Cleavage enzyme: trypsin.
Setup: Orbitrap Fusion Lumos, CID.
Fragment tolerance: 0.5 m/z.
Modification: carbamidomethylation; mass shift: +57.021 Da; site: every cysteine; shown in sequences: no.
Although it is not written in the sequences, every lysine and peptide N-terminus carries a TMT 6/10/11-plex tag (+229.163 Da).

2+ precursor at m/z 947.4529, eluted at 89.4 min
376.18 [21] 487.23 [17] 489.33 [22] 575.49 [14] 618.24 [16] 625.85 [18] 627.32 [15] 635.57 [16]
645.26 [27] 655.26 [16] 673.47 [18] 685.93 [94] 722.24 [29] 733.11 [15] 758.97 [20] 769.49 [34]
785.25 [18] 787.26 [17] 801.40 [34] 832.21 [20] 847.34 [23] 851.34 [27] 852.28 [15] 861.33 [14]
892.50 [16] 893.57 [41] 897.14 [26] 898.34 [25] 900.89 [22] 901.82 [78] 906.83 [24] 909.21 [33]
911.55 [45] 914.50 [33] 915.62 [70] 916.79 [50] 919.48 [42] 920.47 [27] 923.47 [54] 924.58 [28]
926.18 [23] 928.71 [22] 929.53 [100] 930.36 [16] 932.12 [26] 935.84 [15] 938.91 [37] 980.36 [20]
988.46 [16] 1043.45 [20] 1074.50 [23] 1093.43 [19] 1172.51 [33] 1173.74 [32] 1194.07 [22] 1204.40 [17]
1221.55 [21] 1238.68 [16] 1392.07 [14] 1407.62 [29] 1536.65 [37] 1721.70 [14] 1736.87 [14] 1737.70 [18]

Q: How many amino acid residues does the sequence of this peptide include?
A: Residue count: 13.

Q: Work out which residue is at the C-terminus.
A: Arginine, i.e. R.

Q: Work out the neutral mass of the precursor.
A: 1892.891 Da = 2 × (m/z − 1.00728).

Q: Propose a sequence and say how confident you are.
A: QESVQLEENCLCR
Confidence: almost certain
Close rivals: none

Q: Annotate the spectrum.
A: 487.23 [b2], 645.26 [a4], 655.26 [b4-H2O], 673.47 [b4], 722.24 [y5], 801.40 [b5], 851.34 [y6], 852.28 [y6 iso1], 914.50 [b6], 938.91 [prec-H2O++], 980.36 [y7], 1043.45 [b7], 1093.43 [y8], 1172.51 [b8], 1221.55 [y9], 1407.62 [y11], 1536.65 [y12]

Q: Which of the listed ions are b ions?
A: b2, b4, b5, b6, b7 and b8.

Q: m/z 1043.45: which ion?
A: Assignment for m/z 1043.45: b7, i.e. the first 7 residues (QESVQLE), charge 1+.